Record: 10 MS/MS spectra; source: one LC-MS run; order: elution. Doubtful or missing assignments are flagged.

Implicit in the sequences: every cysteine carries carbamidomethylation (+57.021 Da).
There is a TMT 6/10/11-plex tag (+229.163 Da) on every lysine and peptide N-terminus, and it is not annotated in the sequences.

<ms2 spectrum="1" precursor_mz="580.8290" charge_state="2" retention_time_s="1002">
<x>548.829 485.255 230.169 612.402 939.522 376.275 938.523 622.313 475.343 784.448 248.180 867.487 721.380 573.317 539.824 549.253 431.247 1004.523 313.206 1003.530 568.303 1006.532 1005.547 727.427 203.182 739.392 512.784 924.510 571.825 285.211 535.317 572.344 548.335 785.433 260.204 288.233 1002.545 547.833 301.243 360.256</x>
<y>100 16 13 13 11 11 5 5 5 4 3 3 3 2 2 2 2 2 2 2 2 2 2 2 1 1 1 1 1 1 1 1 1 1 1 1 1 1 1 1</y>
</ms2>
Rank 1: unidentified

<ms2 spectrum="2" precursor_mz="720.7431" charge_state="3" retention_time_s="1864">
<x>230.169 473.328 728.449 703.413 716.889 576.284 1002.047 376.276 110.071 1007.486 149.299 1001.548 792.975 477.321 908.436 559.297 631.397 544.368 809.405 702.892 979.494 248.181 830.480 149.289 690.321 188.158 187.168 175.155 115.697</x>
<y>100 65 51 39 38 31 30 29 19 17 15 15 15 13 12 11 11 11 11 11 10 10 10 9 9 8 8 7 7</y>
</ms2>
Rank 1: GSSDGGLQSGKPSAPK, probability 0.90
PTMs: only the fixed ones; Molecular formula: C84[13C]12H161N22[15N]3O30; Explained intensity: 58%; Protein's organism: Mus musculus; Residues whose order the peaks leave open: G1-D4, L7-K11
Peak labels: 376.276 y1, 473.328 y2, 544.368 y3, 631.397 y4, 728.449 y5, 792.975 y12++, 576.284 b4, 690.321 b6, 716.889 b11++, 230.169 cleaved tag

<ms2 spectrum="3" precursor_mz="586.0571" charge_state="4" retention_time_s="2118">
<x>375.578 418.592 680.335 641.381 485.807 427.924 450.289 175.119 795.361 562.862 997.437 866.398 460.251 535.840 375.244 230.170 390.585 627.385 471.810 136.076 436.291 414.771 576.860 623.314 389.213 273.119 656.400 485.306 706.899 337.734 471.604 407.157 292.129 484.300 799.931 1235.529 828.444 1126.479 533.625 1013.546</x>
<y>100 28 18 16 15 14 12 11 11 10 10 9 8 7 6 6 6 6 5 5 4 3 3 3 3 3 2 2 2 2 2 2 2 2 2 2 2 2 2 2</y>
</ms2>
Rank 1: no peptide assigned

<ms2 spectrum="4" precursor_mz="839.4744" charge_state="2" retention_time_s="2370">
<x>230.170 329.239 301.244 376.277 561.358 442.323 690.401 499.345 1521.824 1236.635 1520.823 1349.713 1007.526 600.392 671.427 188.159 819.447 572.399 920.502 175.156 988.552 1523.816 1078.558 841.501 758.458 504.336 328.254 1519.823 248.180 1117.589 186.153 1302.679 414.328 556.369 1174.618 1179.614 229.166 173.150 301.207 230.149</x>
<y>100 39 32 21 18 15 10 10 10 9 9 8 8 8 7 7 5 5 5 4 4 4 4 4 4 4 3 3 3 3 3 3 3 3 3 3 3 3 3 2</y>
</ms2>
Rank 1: ARWTPFEGQK, probability 0.75
Peak labels: 376.277 y1, 504.336 y2, 561.358 y3, 690.401 y4, 301.207 b1, 841.501 b5, 988.552 b6, 1117.589 b7, 1174.618 b8, 1302.679 b9, 819.447 y5-H2O, 230.170 cleaved tag

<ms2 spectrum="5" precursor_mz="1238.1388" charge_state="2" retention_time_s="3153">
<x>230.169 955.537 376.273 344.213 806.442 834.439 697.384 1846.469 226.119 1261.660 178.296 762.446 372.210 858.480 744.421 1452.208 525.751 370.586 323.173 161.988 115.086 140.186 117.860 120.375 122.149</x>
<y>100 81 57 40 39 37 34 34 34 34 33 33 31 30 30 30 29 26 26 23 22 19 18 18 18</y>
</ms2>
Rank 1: unassigned

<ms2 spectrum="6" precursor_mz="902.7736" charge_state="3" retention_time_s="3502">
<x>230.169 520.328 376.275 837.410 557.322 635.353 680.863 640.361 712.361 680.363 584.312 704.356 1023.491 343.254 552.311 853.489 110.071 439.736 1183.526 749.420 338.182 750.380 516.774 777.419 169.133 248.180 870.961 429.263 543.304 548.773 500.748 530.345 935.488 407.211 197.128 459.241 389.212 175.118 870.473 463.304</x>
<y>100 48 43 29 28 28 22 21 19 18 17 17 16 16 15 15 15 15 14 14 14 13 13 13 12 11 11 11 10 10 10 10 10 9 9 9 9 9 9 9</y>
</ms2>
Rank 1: unknown

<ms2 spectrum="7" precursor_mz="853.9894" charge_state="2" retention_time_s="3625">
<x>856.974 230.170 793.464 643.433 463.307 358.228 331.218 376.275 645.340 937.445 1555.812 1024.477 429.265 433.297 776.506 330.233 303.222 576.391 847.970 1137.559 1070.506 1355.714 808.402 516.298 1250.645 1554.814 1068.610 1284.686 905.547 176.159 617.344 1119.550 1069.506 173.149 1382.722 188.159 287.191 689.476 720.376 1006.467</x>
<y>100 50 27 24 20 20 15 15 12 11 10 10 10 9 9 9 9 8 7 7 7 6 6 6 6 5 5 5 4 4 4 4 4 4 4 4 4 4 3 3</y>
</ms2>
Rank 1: no reliable match

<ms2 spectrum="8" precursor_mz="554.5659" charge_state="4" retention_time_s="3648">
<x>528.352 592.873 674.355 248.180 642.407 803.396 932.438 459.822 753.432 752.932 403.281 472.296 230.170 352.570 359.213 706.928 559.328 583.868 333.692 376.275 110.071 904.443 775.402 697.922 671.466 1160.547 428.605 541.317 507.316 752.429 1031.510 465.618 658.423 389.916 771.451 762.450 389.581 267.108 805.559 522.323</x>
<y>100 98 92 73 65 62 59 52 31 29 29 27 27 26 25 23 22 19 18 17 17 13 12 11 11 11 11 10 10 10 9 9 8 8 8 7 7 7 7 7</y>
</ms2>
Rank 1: not identified

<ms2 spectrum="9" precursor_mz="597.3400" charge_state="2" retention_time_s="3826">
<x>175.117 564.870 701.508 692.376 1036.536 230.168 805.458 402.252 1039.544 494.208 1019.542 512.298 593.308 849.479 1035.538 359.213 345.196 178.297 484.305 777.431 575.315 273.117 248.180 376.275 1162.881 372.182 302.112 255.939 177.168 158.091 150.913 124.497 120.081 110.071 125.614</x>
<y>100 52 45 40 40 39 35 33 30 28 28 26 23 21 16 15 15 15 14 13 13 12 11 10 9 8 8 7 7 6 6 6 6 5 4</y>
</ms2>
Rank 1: DFTVLVDR, probability 0.80
Peak labels: 175.117 y1, 849.479 y7, 345.196 b1, 593.308 b3, 692.376 b4, 805.458 b5, 158.091 y1-NH3, 273.117 y2-NH3, 372.182 y3-NH3, 120.081 Imm-F, 230.168 cleaved tag

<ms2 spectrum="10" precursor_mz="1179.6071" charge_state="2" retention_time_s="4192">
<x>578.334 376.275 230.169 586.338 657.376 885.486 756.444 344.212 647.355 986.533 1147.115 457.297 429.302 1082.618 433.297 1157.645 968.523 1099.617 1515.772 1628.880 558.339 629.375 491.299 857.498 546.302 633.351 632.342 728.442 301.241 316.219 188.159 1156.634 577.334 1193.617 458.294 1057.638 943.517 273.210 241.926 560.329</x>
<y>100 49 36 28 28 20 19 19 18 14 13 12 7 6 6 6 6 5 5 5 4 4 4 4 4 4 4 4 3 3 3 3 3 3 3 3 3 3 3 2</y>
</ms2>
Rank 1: no reliable match

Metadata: Species listed for the study: Homo sapiens and Mus musculus. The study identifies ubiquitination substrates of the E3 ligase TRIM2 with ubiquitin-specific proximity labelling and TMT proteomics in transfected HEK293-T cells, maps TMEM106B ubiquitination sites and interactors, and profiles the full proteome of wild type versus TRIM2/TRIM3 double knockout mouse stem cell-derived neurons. Lysis, reduction/alkylation, SP3 trypsin digestion, TMT isobaric labelling, pooling, offline high pH reversed-phase fractionation; nanoLC C18 with DDA on Orbitrap Fusion Lumos, positive mode. The peptides come from proteins digested with trypsin. Fragmentation technique: HCD.